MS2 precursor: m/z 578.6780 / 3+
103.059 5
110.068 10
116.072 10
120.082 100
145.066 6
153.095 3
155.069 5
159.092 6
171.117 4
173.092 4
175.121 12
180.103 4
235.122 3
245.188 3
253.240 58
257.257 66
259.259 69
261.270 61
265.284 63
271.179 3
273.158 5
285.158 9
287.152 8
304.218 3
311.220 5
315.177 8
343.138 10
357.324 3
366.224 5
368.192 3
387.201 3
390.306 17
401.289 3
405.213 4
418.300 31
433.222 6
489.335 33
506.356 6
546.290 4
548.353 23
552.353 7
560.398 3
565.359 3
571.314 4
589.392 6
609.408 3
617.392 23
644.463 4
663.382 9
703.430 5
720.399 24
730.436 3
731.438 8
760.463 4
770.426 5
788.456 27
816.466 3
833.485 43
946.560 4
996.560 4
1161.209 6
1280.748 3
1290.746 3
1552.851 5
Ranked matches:
- (tmtpro)-IAQNGILGDFIIR (99%)
Modified residues: a TMTpro tag on the N-terminus; Monoisotopic mass: 1733.0160 Da; Mass error: -2.2 ppm; Explained intensity: 42%; Precursor neutral mass: 1733.012 Da
Peak labels: 120.082 is Imm-F, 175.121 is y1, 271.179 is y2-17, 390.306 is a1, 401.289 is y3, 418.300 is b1, 489.335 is b2, 548.353 is y4, 589.392 is a3, 617.392 is b3, 663.382 is y5, 720.399 is y6, 731.438 is b4, 760.463 is a5, 788.456 is b5, 816.466 is y7-17, 833.485 is y7, 946.560 is y8

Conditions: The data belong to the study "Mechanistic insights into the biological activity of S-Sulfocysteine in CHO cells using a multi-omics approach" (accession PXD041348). The specimen is from Cricetulus griseus. Protease for the digest: trypsin. The instrument in this experiment was timsTOF Pro.